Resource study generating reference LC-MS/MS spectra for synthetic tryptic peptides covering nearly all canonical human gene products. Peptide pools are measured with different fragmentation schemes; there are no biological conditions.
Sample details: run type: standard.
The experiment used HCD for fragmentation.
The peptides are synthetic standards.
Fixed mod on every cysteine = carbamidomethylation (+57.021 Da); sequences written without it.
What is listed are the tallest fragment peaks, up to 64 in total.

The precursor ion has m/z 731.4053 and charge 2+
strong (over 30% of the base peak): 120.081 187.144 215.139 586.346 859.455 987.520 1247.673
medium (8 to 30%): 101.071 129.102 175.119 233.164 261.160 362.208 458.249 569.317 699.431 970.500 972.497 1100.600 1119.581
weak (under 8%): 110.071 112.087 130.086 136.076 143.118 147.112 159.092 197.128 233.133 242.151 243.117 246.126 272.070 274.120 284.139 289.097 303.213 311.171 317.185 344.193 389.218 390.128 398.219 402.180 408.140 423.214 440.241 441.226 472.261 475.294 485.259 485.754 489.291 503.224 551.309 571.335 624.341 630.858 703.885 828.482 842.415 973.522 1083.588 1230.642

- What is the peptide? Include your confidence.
  TIFLQCLPWRK
Confidence in the match: high, 99%
Other contenders: none in contention

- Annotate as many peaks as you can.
  147.11 (y1+); 303.21 (y2+); 489.29 (y3+); 586.35 (y4+); 699.43 (y5+); 859.46 (y6+); 987.52 (y7+); 1100.60 (y8+); 1247.67 (y9+); 624.34 (y9++); 215.14 (b2+); 362.21 (b3+); 475.29 (b4+); 973.52 (b8+); 129.10 (y1-H2O+); 130.09 (y1-NH3+); 472.26 (y3-NH3+); 569.32 (y4-NH3+); 970.50 (y7-NH3+); 485.75 (y7-NH3++); 1083.59 (y8-NH3+); 1230.64 (y9-NH3+); 197.13 (b2-H2O+); 344.19 (b3-H2O+); 187.14 (a2+); 233.16 (internal IF-CO); 242.15 (internal LQ); 246.13 (internal CL-CO); 261.16 (internal IF); 274.12 (internal CL); 284.14 (internal PW); 289.10 (internal QC); 389.22 (internal FLQ); 402.18 (internal LQC); 440.24 (internal PWR); 101.07 (imm. Q); 112.09 (imm. R-NH3); 120.08 (imm. F); 159.09 (imm. W)

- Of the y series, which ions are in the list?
  y1, y2, y3, y4, y5, y6, y7, y8 and y9.

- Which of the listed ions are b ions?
  b2, b3, b4 and b8.